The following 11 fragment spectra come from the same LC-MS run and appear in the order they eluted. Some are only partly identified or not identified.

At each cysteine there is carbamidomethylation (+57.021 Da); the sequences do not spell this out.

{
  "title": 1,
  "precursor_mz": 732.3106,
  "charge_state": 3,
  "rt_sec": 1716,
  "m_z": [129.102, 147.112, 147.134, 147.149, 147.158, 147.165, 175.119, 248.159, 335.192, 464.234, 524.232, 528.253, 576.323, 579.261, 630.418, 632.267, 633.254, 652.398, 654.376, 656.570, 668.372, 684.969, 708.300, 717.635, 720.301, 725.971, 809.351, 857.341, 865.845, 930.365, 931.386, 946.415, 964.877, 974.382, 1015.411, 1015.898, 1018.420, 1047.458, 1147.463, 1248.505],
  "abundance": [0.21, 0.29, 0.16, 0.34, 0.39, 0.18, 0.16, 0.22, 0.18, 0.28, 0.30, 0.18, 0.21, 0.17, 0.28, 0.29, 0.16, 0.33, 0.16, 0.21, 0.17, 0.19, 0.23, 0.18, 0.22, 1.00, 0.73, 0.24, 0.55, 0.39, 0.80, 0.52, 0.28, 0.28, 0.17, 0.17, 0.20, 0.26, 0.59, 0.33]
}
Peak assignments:
y1 147.112
y2 248.159
y3 335.192
y4 464.234
y5 579.261
y6 708.300
y7 809.351
y8 946.415
y9 1047.458
y9++ 524.232
y11++ 632.267
b4 528.253
b8 931.386
b9 1018.420
b10 1147.463
b11 1248.505
b15++ 865.845
b16++ 930.365
y1-H2O 129.102
b17-H2O++ 964.877
b18-NH3++ 1015.898
precursor-H2O+++ 725.971
Sequence: NREQSSNDSETHTEDESTK with an M+1 precursor
ID confidence: 0.99
Calculated monoisotopic mass: 2192.9054 Da
Taxon: Saccharomyces cerevisiae

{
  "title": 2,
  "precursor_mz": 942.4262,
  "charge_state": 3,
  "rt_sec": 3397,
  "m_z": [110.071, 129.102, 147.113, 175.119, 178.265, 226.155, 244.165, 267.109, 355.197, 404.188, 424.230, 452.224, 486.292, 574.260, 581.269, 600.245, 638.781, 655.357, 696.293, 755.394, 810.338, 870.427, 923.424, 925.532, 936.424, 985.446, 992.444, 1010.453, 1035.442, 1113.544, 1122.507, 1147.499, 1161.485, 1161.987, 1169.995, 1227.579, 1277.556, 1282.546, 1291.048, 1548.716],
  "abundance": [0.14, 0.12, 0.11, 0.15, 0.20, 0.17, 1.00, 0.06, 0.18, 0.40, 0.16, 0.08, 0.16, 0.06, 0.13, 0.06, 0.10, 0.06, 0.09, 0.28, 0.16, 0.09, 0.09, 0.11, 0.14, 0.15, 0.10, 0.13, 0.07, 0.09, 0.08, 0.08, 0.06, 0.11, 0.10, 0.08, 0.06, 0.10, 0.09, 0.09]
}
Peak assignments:
y1 147.113
y2 244.165
y4 486.292
y7 755.394
y8 870.427
y9 985.446
y10 1113.544
y11 1227.579
y14 1548.716
y20++ 1122.507
b4 452.224
b5 581.269
b6 696.293
b7 810.338
b8 923.424
b9 1010.453
b10++ 574.260
b11++ 638.781
b18++ 1035.442
b21++ 1169.995
b23++ 1291.048
y1-H2O 129.102
y2-H2O 226.155
y3-H2O 355.197
b9-H2O 992.444
b21-NH3++ 1161.485
b23-NH3++ 1282.546
a4 424.230
precursor-NH3+++ 936.424
internal-HE 267.109
H immonium 110.071
b21-NH3++ M+1 1161.987
Sequence: LSNHEN(deam)NLSHESSFNKDDGPDLEPK with an M+1 precursor
ID confidence: 0.75
Alternatives: LSNHENN(deam)LSHESSFNKDDGPDLEPK with an M+1 precursor [0.15]
Taxon: Saccharomyces cerevisiae

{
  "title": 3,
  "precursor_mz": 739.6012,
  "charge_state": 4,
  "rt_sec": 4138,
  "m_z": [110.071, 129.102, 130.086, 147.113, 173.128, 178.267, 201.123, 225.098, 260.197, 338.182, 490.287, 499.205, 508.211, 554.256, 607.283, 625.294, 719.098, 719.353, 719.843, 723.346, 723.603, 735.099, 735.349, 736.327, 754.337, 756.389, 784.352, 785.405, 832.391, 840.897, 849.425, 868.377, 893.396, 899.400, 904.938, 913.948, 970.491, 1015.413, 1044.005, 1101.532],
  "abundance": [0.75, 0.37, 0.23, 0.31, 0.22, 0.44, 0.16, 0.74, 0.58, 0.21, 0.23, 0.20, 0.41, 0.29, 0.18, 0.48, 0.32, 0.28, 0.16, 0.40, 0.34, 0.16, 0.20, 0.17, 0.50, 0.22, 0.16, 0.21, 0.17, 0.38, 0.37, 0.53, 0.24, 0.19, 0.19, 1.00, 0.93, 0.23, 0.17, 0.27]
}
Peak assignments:
y1 147.113
y2 260.197
y4 490.287
y6 756.389
y14++ 849.425
y15++ 913.948
y16++ 970.491
y17++ 1044.005
b2 225.098
b3 338.182
b5 554.256
b6 625.294
b7 754.337
b8 868.377
b9 1015.413
b9++ 508.211
y1-H2O 129.102
y1-NH3 130.086
y12-H2O++ 719.353
y12-NH3++ 719.843
y15-H2O++ 904.938
b6-H2O 607.283
b7-H2O 736.327
b9-H2O++ 499.205
precursor-CH4SO++++ 723.346
precursor-NH3++++ 735.099
internal-SI-CO 173.128
internal-SI 201.123
H immonium 110.071
precursor-CH4SO++++ M+1 723.603
precursor-NH3++++ M+1 735.349
Sequence: HSISEAENM(ox)LEELRGQQTEHETEIK with an M+1 precursor
ID confidence: 0.99
Calculated monoisotopic mass: 2953.3723 Da
Taxon: Saccharomyces cerevisiae

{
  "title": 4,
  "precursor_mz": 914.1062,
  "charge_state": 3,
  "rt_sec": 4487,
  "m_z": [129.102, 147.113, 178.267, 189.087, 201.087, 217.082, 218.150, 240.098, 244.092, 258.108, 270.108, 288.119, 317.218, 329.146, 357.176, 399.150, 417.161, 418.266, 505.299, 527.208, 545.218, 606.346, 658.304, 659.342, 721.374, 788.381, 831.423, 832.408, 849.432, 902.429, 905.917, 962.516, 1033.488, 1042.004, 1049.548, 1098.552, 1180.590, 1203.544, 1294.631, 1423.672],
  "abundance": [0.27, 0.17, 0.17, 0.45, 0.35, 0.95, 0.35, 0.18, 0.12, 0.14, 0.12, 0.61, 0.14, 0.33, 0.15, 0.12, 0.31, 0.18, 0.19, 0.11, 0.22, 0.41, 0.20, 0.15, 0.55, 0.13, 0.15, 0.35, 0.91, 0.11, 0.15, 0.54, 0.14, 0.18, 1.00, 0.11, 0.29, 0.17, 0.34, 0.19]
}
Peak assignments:
y1 147.113
y2 218.150
y3 317.218
y4 418.266
y5 505.299
y6 606.346
y7 721.374
y8 849.432
y9 962.516
y10 1049.548
y11 1180.590
y12 1294.631
y13 1423.672
b2 217.082
b3 288.119
b4 417.161
b5 545.218
b6 658.304
b11 1203.544
y1-H2O 129.102
y8-H2O 831.423
y8-NH3 832.408
b3-H2O 270.108
b4-H2O 399.150
b5-H2O 527.208
a2 189.087
internal-EA 201.087
internal-EQ-H2O 240.098
internal-EN 244.092
internal-EQ 258.108
internal-AEQ 329.146
internal-QID 357.176
Sequence: SEAEQIDTSKNLENMSIQDTSTVAK with an M+1 precursor
ID confidence: 0.98
Calculated monoisotopic mass: 2738.2916 Da
Taxon: Saccharomyces cerevisiae

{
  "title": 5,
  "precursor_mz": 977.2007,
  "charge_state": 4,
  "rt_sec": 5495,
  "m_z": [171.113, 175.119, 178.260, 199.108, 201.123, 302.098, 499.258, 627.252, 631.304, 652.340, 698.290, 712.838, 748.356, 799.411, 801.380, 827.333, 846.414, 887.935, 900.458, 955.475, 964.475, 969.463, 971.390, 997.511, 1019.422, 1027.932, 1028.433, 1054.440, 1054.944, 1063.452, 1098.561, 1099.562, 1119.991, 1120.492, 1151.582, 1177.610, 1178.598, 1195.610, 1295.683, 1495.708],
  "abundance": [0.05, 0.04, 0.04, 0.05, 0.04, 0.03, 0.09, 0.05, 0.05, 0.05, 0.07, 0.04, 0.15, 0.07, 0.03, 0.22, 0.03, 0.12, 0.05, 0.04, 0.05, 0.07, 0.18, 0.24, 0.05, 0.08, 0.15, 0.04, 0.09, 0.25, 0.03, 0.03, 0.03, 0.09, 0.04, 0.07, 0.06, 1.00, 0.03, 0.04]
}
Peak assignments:
y1 175.119
y5 652.340
y6 799.411
y7 900.458
y8 997.511
y8++ 499.258
y9 1098.561
y10 1195.610
b5 627.252
b6 698.290
b7 827.333
b17++ 971.390
b18++ 1027.932
b19++ 1063.452
b20++ 1119.991
y10-H2O 1177.610
b18-NH3++ 1019.422
b19-H2O++ 1054.440
b19-NH3++ 1054.944
internal-AV 171.113
internal-PT 199.108
internal-EDG 302.098
b18++ M+1 1028.433
y9 M+1 1099.562
b20++ M+1 1120.492
Sequence: SSWHEAEPNKDEEEGTDLAIEDGAVPTPTFTTFQR with an M+1 precursor
ID confidence: 0.90
Calculated monoisotopic mass: 3903.7711 Da
Taxon: Saccharomyces cerevisiae

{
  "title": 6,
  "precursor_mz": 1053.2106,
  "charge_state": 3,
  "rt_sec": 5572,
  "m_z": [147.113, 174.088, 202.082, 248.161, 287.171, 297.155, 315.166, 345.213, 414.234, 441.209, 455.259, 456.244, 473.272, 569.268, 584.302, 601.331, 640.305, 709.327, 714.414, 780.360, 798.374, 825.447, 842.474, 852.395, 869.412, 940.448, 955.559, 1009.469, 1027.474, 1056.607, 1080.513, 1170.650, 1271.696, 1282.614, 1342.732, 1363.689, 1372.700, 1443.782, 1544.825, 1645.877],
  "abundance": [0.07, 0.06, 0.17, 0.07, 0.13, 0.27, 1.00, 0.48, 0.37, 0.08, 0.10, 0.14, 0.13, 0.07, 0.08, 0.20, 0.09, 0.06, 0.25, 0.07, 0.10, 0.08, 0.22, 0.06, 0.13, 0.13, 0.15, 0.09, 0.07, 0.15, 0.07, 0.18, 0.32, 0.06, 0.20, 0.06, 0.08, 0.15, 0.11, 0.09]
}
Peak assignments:
y1 147.113
y2 248.161
y3 345.213
y4 473.272
y5 601.331
y6 714.414
y7 842.474
y8 955.559
y9 1056.607
y10 1170.650
y11 1271.696
y12 1342.732
y13 1443.782
y14 1544.825
y15 1645.877
b2 202.082
b3 315.166
b4 414.234
y4-H2O 455.259
y4-NH3 456.244
y5-NH3 584.302
y7-NH3 825.447
y29-NH3++ 1363.689
b3-H2O 297.155
a2 174.088
a3 287.171
internal-PASAN 441.209
Sequence: NSIVPASANGAASAAASATTTATNTLQIQQPTK with an M+1 precursor
ID confidence: 0.95
Calculated monoisotopic mass: 3155.6058 Da
Taxon: Saccharomyces cerevisiae

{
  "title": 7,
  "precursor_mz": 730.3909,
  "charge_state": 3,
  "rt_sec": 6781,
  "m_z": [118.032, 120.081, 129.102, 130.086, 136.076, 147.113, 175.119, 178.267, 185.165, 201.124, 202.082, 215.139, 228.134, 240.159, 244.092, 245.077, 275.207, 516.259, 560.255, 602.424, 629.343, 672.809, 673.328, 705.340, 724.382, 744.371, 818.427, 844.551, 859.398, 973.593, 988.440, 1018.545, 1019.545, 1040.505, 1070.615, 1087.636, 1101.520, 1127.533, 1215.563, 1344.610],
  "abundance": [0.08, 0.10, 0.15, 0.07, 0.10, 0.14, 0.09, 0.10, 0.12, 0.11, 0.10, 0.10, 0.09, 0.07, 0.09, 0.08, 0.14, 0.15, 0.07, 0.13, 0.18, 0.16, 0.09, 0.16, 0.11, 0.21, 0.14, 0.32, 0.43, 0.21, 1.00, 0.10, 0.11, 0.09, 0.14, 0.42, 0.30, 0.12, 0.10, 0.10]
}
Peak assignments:
y1 147.113
y2 275.207
y5 602.424
y7 844.551
y8 973.593
y9 1087.636
b4 516.259
b5 629.343
b6 744.371
b7 859.398
b8 988.440
b9 1101.520
b10 1215.563
b11 1344.610
b11++ 672.809
y1-H2O 129.102
y1-NH3 130.086
y9-NH3 1070.615
precursor-NH3+++ 724.382
internal-TL 215.139
internal-LN 228.134
internal-NE 244.092
internal-DE 245.077
Sequence: RLMDIDDELNELETLIKK with an M+1 precursor
ID confidence: 0.99
Calculated monoisotopic mass: 2187.1457 Da
Taxon: Saccharomyces cerevisiae

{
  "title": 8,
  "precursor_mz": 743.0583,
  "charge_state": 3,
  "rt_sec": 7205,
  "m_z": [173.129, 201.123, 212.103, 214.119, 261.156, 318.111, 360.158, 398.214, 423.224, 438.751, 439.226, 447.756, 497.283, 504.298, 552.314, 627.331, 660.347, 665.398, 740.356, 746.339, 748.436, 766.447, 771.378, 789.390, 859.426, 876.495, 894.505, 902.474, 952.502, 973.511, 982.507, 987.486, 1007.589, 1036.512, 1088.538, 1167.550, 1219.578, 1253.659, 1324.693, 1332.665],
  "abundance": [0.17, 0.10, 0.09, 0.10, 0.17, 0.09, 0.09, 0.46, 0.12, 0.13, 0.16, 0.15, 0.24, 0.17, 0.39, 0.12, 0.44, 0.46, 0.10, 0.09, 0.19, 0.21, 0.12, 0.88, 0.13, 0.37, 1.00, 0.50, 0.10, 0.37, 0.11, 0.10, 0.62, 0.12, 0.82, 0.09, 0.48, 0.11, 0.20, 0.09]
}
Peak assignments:
y2 261.156
y3 398.214
y4 497.283
y5 660.347
y6 789.390
y7 902.474
y8 973.511
y9 1088.538
y10 1219.578
y11 1332.665
b2 201.123
b4 439.226
b5 552.314
b6 665.398
b7 766.447
b8 894.505
b8++ 447.756
b9 1007.589
b9++ 504.298
b11 1253.659
b11++ 627.331
b12 1324.693
y6-H2O 771.378
b7-H2O 748.436
b8-H2O 876.495
b8-H2O++ 438.751
a2 173.129
internal-MDA 318.111
internal-IMD 360.158
Sequence: SITHIITQIMDAIEYVHNK with an M+1 precursor
ID confidence: 0.99
Calculated monoisotopic mass: 2225.1514 Da
Taxon: Saccharomyces cerevisiae

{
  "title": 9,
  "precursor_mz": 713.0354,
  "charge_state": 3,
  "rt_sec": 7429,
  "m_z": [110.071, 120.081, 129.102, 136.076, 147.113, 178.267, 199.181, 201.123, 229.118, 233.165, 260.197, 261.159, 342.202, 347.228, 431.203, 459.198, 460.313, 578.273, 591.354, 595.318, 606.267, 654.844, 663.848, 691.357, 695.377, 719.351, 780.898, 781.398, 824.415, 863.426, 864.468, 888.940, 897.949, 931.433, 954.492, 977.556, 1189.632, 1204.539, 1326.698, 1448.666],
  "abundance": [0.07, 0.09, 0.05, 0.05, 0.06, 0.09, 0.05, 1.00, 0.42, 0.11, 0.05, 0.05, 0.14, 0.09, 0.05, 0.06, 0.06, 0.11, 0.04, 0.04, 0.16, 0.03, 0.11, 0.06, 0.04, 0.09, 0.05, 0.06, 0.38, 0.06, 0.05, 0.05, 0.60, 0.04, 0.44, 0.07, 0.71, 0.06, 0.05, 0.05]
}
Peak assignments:
y1 147.113
y2 260.197
y3 347.228
y4 460.313
y5 591.354
y7 864.468
y8 977.556
y10 1189.632
y10++ 595.318
y11 1326.698
y11++ 663.848
y13++ 780.898
y14++ 824.415
y15++ 897.949
y16++ 954.492
b2 229.118
b3 342.202
y1-H2O 129.102
y11-H2O++ 654.844
y15-H2O++ 888.940
a2 201.123
internal-IF-CO 233.165
internal-IF 261.159
internal-SSFH 459.198
H immonium 110.071
F immonium 120.081
y13++ M+1 781.398
Sequence: DIIFSSFHPDICIMLSLK with an M+1 precursor
ID confidence: 0.99
Calculated monoisotopic mass: 2135.0795 Da
Taxon: Saccharomyces cerevisiae

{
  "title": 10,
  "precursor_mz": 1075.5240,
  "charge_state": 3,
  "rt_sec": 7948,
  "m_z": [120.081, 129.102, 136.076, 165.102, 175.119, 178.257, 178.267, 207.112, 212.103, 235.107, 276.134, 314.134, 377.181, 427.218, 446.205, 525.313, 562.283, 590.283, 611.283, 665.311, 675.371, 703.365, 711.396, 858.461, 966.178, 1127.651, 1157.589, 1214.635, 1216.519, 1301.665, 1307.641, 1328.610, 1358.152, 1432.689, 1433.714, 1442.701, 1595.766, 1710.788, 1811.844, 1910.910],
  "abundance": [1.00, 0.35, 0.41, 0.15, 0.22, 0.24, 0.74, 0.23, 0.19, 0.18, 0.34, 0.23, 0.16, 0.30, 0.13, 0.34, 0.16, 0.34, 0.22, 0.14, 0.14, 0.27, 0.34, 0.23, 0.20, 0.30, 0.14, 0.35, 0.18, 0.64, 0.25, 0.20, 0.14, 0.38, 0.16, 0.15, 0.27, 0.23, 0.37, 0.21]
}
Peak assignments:
y4 525.313
y5 711.396
y6 858.461
y10 1214.635
y11 1301.665
y12 1432.689
y13 1595.766
y14 1710.788
y15 1811.844
y16 1910.910
b2 235.107
b5 611.283
y1-H2O 129.102
a2 207.112
internal-FQ 276.134
internal-PTD 314.134
internal-FQT 377.181
internal-PTDL 427.218
internal-PTDLY 590.283
internal-PTDLYL 703.365
F immonium 120.081
Y immonium 136.076
Sequence: FSFQTPTDLYLVTDYMSGGELFWHLQK with an M+1 precursor
ID confidence: 0.99
Calculated monoisotopic mass: 3222.5372 Da
Taxon: Saccharomyces cerevisiae

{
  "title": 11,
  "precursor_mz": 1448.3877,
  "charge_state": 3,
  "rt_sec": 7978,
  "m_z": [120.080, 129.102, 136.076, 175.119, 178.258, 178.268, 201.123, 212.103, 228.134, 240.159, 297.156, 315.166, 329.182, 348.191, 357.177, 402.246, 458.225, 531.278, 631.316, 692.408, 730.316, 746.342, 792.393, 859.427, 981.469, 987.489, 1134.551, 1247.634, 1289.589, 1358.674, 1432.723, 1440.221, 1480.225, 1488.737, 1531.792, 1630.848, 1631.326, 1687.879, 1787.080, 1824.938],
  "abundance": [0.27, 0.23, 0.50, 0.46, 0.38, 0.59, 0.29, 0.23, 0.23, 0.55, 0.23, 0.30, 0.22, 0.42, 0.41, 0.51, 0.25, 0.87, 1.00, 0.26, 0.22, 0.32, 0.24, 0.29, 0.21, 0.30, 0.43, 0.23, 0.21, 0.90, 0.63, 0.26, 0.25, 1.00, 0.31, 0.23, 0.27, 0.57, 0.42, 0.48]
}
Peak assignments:
y1 175.119
y3 402.246
y5 631.316
y6 746.342
y7 859.427
y8 987.489
y9 1134.551
y10 1247.634
y12 1432.723
y13 1531.792
y14 1630.848
y15 1687.879
y16 1824.938
y24++ 1358.674
y25++ 1440.221
y26++ 1488.737
y26-NH3++ 1480.225
b2-NH3++ 120.080
internal-VT 201.123
internal-PN 212.103
internal-NI 228.134
internal-QID 357.177
Y immonium 136.076
Sequence: RVTN(deam)LEFNYTKPYPNFEASFVHGVVGQLFQIDNDNIR
ID confidence: 0.50
Alternatives: RVTNLEFN(deam)YTKPYPNFEASFVHGVVGQLFQIDNDNIR [0.35]
Taxon: Saccharomyces cerevisiae

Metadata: Species of origin: Saccharomyces cerevisiae. Conditions of this sample: material: recombinant full-length Sgo1 with condensin holo-complex; treatment: BS3 crosslinking; extract: gel band, GluC then trypsin digest. Peptides were generated by digestion with trypsin. MS/MS acquired on Orbitrap Fusion Lumos.